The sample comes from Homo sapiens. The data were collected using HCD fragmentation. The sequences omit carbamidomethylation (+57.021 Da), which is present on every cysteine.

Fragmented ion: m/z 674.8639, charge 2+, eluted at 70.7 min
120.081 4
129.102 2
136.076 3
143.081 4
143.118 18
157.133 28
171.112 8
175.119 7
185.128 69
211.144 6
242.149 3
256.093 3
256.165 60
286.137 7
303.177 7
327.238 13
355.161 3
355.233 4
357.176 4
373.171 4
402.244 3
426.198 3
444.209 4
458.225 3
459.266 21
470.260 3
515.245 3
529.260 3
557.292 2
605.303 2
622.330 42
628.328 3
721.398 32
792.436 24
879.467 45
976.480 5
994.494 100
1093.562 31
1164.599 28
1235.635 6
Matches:
* LAAVDSAVYGVQR, very strong
Monoisotopic mass: 1347.7147 Da
Matched intensity: 95%
Assigned peaks:
Imm-Y: 136.076
int(AA): 143.081
int(AV-CO): 143.118
a2: 157.133
int(AV): 171.112
y1: 175.119
b2: 185.128
int(AAV): 242.149
b3: 256.165
int(AVD): 286.137
y2: 303.177
a4: 327.238
b4: 355.233
int(AAVD): 357.176
int(AVDS): 373.171
y3: 402.244
y4: 459.266
b5: 470.260
b6: 557.292
y5-NH3: 605.303
y5: 622.330
b7: 628.328
y6: 721.398
y7: 792.436
y8: 879.467
y9-H2O: 976.480
y9: 994.494
y10: 1093.562
y11: 1164.599
y12: 1235.635